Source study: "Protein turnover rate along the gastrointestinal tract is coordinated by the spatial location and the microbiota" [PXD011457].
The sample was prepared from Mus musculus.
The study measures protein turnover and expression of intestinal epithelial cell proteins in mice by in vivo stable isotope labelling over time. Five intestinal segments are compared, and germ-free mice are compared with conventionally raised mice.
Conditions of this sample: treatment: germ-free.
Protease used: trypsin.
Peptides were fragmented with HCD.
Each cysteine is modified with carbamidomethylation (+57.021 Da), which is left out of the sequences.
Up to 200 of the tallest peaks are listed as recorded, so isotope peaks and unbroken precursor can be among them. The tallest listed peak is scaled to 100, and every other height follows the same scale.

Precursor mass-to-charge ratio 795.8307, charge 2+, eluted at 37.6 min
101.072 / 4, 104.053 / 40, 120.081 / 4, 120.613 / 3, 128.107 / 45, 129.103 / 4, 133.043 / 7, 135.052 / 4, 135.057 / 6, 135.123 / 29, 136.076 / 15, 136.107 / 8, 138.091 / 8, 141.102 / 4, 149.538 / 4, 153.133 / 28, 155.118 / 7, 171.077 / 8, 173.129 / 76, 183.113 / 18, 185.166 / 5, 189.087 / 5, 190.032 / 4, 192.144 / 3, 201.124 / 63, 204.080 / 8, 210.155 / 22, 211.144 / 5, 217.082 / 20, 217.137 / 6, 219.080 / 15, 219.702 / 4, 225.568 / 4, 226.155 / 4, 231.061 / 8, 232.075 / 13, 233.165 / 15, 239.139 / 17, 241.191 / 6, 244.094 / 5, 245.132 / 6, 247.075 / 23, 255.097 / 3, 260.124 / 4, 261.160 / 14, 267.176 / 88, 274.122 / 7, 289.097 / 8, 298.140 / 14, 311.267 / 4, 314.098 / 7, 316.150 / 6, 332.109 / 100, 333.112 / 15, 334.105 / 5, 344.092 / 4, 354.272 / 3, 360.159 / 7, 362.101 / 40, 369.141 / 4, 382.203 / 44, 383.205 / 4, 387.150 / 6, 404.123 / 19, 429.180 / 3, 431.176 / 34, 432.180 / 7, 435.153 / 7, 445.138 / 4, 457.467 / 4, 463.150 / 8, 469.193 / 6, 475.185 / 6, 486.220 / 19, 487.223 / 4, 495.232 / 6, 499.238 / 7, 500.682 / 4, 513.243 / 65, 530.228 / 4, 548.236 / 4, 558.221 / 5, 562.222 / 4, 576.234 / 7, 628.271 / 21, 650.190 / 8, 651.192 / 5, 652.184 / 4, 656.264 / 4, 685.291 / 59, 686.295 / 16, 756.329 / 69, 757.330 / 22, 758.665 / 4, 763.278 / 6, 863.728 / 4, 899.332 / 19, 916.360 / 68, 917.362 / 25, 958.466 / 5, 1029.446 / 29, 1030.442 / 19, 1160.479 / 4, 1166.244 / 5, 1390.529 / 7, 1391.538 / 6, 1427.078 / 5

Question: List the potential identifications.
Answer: VTDDMLCAGDMDGGK(+6)
Estimated confidence: almost certain

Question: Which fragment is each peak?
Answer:
mz,ion
153.133,y(1) +K(+6)
210.155,y(2) +G
267.176,y(3) +G
382.203,y(4) +D
513.243,y(5) +M
628.271,y(6) +D
685.291,y(7) +G
756.329,y(8) +A
916.360,y(9) +C
1029.446,y(10) +L
1160.479,y(11) +M
1390.529,y(13) +DD
201.124,b(2) +VT
316.150,b(3) +D
431.176,b(4) +D
562.222,b(5) +M
135.123,y(1)-H2O
136.107,y(1)-NH3
192.144,y(2)-H2O
495.232,y(5)-H2O
899.332,y(9)-NH3
183.113,b(2)-H2O
298.140,b(3)-H2O
173.129,a(2)
189.087,int(TD-CO)
204.080,int(CA-CO)
217.082,int(TD)
217.137,int(ML-CO)
219.080,int(DM-CO)
231.061,int(DD)
232.075,int(CA)
244.094,int(AGD)
245.132,int(ML)
247.075,int(DM)
274.122,int(LC)
289.097,int(CAG)
314.098,int(TDD-H2O)
332.109,int(TDD)
360.159,int(DML)
362.101,int(DDM)
404.123,int(CAGD)
463.150,int(TDDM)
475.185,int(DDML)
104.053,immonium M
133.043,immonium C(cam)
333.112,int(TDD)+i
383.205,y(4)+i
432.180,b(4)+i
686.295,y(7)+i
757.330,y(8)+i
917.362,y(9)+i
1030.442,y(10)+i
1391.538,y(13)+i

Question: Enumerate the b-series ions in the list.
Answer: b2, b3, b4 and b5.

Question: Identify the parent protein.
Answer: Kallikrein-1 (Klk1, P15947), residues 192 to 206 (not unique: other genes encoding it, 1).